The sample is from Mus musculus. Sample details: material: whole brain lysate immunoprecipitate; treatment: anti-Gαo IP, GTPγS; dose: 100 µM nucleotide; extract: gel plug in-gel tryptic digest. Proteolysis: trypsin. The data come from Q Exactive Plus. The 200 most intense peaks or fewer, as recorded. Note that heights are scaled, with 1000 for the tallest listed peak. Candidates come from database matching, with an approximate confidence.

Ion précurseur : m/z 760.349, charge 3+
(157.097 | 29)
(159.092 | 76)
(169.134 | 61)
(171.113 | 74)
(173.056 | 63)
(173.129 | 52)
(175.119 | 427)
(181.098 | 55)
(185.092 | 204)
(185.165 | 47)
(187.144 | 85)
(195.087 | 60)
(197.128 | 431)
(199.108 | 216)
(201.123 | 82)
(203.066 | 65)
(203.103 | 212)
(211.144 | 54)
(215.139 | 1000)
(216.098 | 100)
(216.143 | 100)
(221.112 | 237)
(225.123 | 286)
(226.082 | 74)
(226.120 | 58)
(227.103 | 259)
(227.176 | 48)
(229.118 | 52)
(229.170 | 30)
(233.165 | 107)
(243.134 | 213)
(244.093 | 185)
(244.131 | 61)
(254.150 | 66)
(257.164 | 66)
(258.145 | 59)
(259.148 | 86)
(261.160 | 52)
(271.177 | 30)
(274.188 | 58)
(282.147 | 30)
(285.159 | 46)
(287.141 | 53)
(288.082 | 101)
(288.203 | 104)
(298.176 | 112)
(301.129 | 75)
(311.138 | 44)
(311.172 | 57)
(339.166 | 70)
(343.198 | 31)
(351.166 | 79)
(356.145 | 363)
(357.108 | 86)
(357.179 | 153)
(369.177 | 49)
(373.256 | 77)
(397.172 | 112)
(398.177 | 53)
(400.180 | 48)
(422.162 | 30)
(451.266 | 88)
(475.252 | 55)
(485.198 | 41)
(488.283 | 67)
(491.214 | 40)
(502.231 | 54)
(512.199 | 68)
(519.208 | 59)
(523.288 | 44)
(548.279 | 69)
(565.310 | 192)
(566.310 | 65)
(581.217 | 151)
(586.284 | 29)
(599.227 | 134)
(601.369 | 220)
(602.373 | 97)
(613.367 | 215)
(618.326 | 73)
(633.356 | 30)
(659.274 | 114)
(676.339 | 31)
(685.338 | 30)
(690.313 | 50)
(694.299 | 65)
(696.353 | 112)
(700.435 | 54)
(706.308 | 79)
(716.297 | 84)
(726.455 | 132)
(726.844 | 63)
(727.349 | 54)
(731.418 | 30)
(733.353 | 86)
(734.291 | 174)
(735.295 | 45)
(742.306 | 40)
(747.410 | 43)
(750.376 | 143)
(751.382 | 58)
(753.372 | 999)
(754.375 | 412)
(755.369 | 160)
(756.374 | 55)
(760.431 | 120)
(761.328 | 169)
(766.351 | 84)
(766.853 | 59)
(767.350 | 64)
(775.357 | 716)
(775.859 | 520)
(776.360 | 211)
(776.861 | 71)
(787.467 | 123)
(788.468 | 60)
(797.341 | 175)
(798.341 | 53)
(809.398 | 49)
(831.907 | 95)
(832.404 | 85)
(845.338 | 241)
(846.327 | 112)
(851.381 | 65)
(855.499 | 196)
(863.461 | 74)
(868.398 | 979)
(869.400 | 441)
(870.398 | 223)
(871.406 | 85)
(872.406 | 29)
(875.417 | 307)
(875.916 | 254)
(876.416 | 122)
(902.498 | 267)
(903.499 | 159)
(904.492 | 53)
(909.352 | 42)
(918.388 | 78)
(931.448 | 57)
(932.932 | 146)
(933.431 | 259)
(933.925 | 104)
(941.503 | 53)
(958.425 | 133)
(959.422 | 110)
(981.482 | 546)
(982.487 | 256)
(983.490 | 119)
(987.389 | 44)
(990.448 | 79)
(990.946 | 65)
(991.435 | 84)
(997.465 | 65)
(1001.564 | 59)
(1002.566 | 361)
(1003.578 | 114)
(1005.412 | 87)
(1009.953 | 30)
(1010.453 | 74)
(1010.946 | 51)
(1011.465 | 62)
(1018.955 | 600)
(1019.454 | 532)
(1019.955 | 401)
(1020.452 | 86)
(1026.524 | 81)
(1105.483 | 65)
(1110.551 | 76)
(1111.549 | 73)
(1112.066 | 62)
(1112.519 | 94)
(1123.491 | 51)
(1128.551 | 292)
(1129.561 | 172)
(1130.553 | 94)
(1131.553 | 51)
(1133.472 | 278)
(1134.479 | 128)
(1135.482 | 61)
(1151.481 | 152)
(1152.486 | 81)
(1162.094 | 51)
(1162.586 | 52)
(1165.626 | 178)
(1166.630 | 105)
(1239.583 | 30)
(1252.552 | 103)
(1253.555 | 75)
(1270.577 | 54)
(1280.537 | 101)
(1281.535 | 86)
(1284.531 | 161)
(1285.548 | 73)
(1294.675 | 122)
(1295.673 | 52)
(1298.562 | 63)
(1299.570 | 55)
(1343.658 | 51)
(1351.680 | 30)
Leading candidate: no confident match
Precursor neutral mass: 2278.025 Da